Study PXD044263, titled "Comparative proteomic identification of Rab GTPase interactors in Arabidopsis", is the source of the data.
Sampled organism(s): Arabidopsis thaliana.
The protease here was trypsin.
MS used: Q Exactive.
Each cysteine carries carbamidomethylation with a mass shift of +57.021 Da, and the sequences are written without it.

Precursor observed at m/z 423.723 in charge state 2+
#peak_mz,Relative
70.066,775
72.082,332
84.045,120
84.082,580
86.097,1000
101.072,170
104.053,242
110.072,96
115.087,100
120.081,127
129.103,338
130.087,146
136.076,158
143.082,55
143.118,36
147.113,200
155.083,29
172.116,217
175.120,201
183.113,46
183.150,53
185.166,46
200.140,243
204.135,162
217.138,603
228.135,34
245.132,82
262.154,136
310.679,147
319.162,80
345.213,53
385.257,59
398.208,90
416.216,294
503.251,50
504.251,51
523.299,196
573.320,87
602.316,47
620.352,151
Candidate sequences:
* MIVSPN[Deamidated]GK [confident]
Calculated monoisotopic mass: 845.4317 Da
Bonds covered: 6 of 7
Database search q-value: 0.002
Measured neutral mass: 845.431 Da
Marked peaks:
- 147.113: y1 +K
- 204.135: y2 +G
- 319.162: y3 +N[Deamidated]
- 416.216: y4 +P
- 503.251: y5 +S
- 602.316: y6 +V
- 245.132: b2 +MI
- 129.103: y1-H2O
- 130.087: y1-NH3
- 398.208: y4-H2O
- 217.138: a2
- 70.066: imm. P
- 72.082: imm. V
- 84.082: imm. K-NH3
- 86.097: imm. L/I
- 104.053: imm. M